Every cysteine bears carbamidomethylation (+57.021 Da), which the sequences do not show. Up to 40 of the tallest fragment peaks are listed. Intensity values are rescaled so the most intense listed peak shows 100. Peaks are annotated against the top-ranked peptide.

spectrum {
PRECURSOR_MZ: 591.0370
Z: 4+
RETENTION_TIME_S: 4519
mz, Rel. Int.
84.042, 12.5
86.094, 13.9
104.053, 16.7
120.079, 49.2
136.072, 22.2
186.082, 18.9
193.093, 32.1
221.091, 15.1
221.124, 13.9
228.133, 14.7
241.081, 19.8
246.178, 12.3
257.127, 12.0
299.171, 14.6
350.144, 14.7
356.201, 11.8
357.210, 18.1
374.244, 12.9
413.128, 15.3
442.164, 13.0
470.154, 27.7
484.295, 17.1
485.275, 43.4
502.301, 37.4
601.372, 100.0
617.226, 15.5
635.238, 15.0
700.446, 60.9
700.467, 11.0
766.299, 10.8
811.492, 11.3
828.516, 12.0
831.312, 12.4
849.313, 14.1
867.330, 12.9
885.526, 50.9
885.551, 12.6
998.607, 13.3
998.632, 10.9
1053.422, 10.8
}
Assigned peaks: y2 +VK = 246.178, y3 +Q = 374.244, y4 +Q = 502.301, y5 +V = 601.372, y6 +V = 700.446, y7 +Q = 828.516, y8 +G = 885.526, y9 +L = 998.607, b6 = 635.238, b7 +M = 766.299, b8 +T = 867.330, y3-NH3 = 357.210, y4-H2O = 484.295, y4-NH3 = 485.275, y7-NH3 = 811.492, b2-H2O = 241.081, b4-H2O = 413.128, b5-H2O = 470.154, b6-H2O = 617.226, b8-H2O = 849.313, b10-H2O = 1053.422, internal GY = 221.091, internal QV = 228.133, internal QQ = 257.127, internal LGQ = 299.171, internal GYE = 350.144, internal VQQ = 356.201, imm. L/I = 86.094, imm. M = 104.053, imm. F = 120.079
Call: EEDGGFMTFGYELGQVVQQVK
Confidence: very strong, 99%
PTMs: none
Molecular formula: C105H157N25O35S
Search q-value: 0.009
Measured neutral mass: 2360.119 Da
Order not fixed by the main ion series: E1-F6, F9-E12, V20-K21

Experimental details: Conditions of this sample: organism: Helicobacter pylori. The digesting enzyme was trypsin.